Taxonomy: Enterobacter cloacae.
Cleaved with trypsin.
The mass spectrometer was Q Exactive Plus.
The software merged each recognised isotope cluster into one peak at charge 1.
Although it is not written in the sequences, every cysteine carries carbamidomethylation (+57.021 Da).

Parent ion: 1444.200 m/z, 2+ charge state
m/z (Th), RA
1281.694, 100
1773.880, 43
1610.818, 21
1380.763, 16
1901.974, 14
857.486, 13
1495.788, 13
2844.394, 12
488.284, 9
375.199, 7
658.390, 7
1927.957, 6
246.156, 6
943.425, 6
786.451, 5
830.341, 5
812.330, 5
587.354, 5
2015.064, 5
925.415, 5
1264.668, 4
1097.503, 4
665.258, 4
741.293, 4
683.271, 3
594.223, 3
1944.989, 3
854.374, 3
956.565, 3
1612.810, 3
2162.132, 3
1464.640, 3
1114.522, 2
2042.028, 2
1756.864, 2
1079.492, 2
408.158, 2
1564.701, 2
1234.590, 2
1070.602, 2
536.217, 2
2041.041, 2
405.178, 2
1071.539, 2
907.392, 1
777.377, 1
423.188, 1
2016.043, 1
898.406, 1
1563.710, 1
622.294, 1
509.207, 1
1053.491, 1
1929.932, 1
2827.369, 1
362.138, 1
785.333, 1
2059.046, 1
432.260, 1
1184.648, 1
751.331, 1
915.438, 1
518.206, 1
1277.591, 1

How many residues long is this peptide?
25 residues.

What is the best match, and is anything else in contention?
{"ASYTMEFLK(carb)YDDVPNNVAQAVIEAR": "90%"}

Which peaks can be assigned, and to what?
* 246.156 = y2
* 362.138 = internal TME
* 375.199 = y3
* 405.178 = b4-H2O
* 408.158 = internal MEF
* 423.188 = b4
* 432.260 = internal FLK(carb)
* 488.284 = y4
* 509.207 = internal TMEF
* 536.217 = b5-H2O
* 587.354 = y5
* 658.390 = y6
* 665.258 = b6-H2O
* 683.271 = b6
* 786.451 = y7
* 812.330 = b7-H2O
* 830.341 = b7
* 857.486 = y8
* 925.415 = b8-H2O
* 943.425 = b8
* 1070.602 = y10
* 1097.503 = b9-NH3
* 1114.522 = b9
* 1184.648 = y11
* 1264.668 = y12-NH3
* 1277.591 = b10
* 1281.694 = y12
* 1380.763 = y13
* 1495.788 = y14
* 1610.818 = y15
* 1756.864 = y16-NH3
* 1773.880 = y16
* 1927.957 = y17-NH3
* 1944.989 = y17
* 2041.041 = y18-NH3
* 2042.028 = y18-NH3 isotope

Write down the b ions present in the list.
b4, b6, b7, b8, b9 and b10.

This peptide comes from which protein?
Elongation factor G (fusA, A0A7H8UC82), residues 678 to 702.

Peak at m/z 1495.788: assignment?
Assignment for m/z 1495.788: y14, i.e. the last 14 residues (DVPNNVAQAVIEAR), charge 1+.